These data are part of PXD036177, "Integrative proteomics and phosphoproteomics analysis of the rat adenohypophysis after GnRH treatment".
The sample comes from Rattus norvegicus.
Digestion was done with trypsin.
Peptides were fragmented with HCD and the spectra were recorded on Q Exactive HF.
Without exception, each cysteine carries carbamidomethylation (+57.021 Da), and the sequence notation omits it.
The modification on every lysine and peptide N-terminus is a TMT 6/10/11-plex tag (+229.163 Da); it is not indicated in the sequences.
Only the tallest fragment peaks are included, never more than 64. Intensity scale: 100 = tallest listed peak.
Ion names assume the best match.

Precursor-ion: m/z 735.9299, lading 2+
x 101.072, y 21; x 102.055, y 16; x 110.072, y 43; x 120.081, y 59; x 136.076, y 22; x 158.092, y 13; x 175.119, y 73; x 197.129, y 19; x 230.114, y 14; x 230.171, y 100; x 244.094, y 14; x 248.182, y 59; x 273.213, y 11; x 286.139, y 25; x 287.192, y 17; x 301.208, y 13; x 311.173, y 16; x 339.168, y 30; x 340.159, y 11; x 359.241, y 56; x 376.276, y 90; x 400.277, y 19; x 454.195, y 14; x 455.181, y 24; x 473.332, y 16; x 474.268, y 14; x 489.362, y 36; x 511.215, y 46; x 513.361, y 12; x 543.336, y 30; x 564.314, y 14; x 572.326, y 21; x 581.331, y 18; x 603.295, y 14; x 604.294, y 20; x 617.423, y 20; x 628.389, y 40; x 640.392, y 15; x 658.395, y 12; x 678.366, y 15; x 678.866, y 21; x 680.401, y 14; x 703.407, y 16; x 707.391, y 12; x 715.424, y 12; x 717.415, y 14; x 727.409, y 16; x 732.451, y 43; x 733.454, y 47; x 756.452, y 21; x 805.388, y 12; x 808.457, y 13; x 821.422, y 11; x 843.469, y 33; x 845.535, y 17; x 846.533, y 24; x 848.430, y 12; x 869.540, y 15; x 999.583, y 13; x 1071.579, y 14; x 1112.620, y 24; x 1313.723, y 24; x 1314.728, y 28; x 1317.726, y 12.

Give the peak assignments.
230.17 (intact tag), 175.12 (y1), 359.24 (y3), 628.39 (b4), 843.47 (y7), 1112.62 (b8), 756.45 (b5), 101.07 (immonium Q), 400.28 (b2), 287.19 (b1), 727.41 (precursor-NH3++), 474.27 (y4), 1071.58 (y9), 158.09 (y1-NH3), 513.36 (b3)

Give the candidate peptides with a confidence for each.
#1 GIIDQIQDALR, 99%

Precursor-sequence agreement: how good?
Calculated m/z: 735.9275; error: +3.2 ppm.

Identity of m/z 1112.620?
m/z 1112.620 = b8; the first 8 residues (GIIDQIQD), charge 1+.

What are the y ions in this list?
y1, y3, y4, y7 and y9.

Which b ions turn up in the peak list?
b1, b2, b3, b4, b5 and b8.